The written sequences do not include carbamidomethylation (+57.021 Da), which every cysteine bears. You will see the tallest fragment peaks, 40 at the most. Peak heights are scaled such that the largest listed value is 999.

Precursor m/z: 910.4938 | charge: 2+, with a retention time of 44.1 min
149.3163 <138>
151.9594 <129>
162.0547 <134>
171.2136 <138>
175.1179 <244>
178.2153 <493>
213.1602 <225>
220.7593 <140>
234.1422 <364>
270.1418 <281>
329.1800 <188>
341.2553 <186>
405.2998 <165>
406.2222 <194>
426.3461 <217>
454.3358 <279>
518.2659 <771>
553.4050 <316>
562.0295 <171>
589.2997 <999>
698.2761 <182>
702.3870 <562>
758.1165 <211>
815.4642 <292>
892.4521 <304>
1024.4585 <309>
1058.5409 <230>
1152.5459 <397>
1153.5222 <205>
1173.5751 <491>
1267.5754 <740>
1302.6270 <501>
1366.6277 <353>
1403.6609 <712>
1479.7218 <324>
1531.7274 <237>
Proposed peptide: KLVLVDKMDSTDQISK
Certainty: probable
Modified residues: none; Intensity explained: 29%; Backbone bonds with an ion: 6 of 15; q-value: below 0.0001; Neutral mass: 1818.973 Da; Order not fixed by the main ion series: K1-V3, M8-I14, S15-K16
Interpreted peaks: y2+ (234.1422); internal-QIS (329.1800); b3+ (341.2553); b4+ (454.3358); b5+ (553.4050); y9+ (1024.4585); y10+ (1152.5459); y11+ (1267.5754); y12+ (1366.6277); y13+ (1479.7218)
Likely also present: TSVQTEDDQLIAGQSAR (2+, m/z 909.94): y1+ (175.1179); y5+ (518.2659); y6+ (589.2997); y7+ (702.3870); y8+ (815.4642); y11+ (1173.5751); y12+ (1302.6270); y13+ (1403.6609); y14+ (1531.7274)

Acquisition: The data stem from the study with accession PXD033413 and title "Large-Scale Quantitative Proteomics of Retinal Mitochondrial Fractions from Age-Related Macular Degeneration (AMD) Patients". The origin of the sample is Homo sapiens. Sample details: material: retinal pigment epithelium, organelle-enriched fraction; clinical group: early AMD (Minnesota Grading System stage 2). Proteolysis: trypsin. Measured on Orbitrap Fusion Lumos.